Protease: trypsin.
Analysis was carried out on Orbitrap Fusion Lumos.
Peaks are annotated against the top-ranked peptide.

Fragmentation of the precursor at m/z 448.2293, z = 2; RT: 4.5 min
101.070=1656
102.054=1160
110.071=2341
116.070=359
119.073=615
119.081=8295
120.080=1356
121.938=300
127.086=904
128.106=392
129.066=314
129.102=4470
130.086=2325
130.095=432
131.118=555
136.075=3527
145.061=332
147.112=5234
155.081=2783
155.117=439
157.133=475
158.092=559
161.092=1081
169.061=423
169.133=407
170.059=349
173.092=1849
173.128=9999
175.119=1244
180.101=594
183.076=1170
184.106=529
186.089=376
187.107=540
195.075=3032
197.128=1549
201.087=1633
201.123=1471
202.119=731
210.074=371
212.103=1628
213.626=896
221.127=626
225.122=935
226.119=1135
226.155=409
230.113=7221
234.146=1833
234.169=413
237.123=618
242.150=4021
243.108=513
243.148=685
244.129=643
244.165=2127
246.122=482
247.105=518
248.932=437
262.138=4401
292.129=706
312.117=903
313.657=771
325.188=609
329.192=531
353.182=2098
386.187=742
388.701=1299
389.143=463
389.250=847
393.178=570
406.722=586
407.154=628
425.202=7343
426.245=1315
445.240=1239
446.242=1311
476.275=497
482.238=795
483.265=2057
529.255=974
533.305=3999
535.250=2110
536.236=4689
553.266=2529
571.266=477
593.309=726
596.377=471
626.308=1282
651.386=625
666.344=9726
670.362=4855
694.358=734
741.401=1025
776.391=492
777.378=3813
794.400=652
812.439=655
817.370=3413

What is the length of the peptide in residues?
7 residues.

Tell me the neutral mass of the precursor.
First m/z − 1.00728, then × 2: 894.444 Da.

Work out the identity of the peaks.
147.112 (y1 +K), 262.138 (y2 +D), 425.202 (y3 +Y), 553.266 (y4 +Q), 666.344 (y5 +I), 794.400 (y6 +Q), 230.113 (b2 +TQ), 129.102 (y1-H2O), 130.086 (y1-NH3), 244.129 (y2-H2O), 535.250 (y4-H2O), 536.236 (y4-NH3), 776.391 (y6-H2O), 777.378 (y6-NH3), 388.701 (y6-H2O++), 212.103 (b2-H2O), 325.188 (b3-H2O), 202.119 (a2), 407.154 (int QYD), 101.070 (Q immonium), 136.075 (Y immonium)

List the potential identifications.
TQIQYDK - confident, 99%

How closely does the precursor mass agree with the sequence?
From the calculated m/z, 448.2296, an error of -0.7 ppm follows.

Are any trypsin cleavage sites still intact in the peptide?
It has none.

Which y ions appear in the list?
y1, y2, y3, y4, y5 and y6.